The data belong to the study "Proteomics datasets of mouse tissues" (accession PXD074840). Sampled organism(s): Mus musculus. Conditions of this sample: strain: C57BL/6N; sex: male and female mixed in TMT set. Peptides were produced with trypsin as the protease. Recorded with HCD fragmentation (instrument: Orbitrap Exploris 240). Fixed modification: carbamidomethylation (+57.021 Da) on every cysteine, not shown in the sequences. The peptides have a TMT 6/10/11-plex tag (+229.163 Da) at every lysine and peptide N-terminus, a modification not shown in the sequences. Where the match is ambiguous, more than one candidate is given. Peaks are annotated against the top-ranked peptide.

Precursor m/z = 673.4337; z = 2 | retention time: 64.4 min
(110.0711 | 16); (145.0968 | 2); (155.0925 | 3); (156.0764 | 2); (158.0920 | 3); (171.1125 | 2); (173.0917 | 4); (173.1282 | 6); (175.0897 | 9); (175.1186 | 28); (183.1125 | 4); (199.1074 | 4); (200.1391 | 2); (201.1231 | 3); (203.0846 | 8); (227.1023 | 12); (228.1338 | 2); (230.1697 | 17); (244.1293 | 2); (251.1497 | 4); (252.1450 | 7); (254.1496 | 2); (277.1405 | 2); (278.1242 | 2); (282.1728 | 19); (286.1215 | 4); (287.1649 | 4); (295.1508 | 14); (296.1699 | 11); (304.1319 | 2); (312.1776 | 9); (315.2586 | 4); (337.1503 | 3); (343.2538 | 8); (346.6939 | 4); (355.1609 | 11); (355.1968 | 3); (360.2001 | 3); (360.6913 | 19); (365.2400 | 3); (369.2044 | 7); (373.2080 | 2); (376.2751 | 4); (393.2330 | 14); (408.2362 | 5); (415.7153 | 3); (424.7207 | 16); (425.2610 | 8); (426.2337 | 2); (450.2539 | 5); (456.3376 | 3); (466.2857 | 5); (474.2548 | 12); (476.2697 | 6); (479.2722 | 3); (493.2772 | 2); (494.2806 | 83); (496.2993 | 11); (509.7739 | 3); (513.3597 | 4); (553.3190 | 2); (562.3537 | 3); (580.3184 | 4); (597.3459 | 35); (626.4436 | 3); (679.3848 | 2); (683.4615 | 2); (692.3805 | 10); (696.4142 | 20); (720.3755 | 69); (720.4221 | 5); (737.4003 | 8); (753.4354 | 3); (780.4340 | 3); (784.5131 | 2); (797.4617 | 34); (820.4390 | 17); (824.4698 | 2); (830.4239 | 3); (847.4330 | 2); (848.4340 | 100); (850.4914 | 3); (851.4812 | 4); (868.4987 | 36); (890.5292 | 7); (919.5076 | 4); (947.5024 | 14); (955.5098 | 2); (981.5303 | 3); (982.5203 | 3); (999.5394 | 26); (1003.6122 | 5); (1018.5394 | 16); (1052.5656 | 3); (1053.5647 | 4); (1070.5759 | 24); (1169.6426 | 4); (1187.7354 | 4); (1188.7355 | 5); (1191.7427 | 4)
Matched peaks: {"376.28": "y1 +K", "562.35": "y2 +W", "720.42": "y4 +GT", "890.53": "y6 +GL", "1003.61": "y7 +I", "343.25": "b1 +L", "456.34": "b2 +I", "513.36": "b3 +G", "626.44": "b4 +L", "683.46": "b5 +G", "784.51": "b6 +T", "315.26": "a1", "230.17": "cleaved tag"}
Best hit: LIGLGTWK, moderate, 80%